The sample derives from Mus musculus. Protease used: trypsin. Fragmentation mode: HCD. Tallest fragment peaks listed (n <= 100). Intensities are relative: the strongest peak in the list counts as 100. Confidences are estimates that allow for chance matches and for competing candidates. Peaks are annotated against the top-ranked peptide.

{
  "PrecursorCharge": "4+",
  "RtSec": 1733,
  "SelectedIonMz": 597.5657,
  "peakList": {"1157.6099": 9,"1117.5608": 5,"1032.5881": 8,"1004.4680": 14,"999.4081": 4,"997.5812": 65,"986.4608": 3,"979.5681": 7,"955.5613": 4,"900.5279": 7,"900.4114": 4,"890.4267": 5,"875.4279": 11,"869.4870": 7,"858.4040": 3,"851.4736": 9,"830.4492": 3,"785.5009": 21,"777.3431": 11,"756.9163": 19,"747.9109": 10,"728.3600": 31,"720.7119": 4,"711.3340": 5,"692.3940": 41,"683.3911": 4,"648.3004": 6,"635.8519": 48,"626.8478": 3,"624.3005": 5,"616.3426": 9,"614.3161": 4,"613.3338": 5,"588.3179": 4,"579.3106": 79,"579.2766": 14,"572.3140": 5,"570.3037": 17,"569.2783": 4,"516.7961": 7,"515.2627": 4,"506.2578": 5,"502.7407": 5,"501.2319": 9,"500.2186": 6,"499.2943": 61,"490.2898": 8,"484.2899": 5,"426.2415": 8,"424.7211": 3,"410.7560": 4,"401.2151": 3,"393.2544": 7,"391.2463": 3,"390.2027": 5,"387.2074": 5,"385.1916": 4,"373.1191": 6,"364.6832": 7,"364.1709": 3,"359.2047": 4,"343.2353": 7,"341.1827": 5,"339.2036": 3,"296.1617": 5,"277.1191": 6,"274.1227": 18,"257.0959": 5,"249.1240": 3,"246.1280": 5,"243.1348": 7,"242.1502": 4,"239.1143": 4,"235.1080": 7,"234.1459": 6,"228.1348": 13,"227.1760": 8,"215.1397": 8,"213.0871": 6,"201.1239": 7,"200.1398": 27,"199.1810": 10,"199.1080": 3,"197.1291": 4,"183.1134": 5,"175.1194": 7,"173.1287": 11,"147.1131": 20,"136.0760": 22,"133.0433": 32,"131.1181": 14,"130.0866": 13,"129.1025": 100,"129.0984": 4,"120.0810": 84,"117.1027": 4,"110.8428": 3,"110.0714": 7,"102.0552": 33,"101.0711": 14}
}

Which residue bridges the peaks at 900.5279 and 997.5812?
The separation is 97.0533, consistent with proline (P) at residue mass 97.0528.

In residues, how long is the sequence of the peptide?
A total of 20 residues.

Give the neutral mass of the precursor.
The expression (m/z − 1.00728) × 4 evaluates to 2386.234 Da.

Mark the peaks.
129.10 y1-H2O, 120.08 immonium F, 579.31 y10^2+, 997.58 y9, 499.29 y9^2+, 635.85 y11^2+, 692.39 y12^2+, 102.06 immonium E, 133.04 immonium C(cam), 728.36 b6, 200.14 a2, 785.50 y7, 147.11 y1, 756.92 y13^2+, 274.12 internal-LC(cam), 570.30 y10-H2O^2+, 1004.47 b8, 101.07 immonium Q, 130.09 y1-NH3, 228.13 b2, 875.43 b7, 747.91 y13-H2O^2+, 199.18 internal-LL-CO, 1157.61 y10, 501.23 internal-KQED, 490.29 y9-H2O^2+, 215.14 internal-EL-CO, 227.18 internal-LL, 393.25 y7^2+, 343.24 y3, 243.13 internal-EL, 364.68 b6^2+, 979.57 y9-H2O, 900.53 y8, 213.09 internal-PD, 277.12 internal-FE, 373.12 internal-C(cam)PD, 387.21 internal-LLC(cam), 246.13 internal-LC(cam)-CO, 613.33 b5, 711.33 b6-NH3, 502.74 b8^2+, 390.20 internal-FEL, 484.29 b4, 1117.56 b9, 197.13 internal-PV, 720.71 y18^3+, 683.39 y12-H2O^2+, 986.46 b8-H2O, 626.85 y11-H2O^2+, 249.12 internal-FE-CO, 830.45 y14^2+, 858.40 b7-NH3, 339.20 b3-NH3

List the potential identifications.
#1 NLKQEDFELLC(cam)PDGTRKPVK (confidence 0.99)

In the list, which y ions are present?
y1, y3, y7, y8, y9, y10, y11, y12, y13, y14 and y18.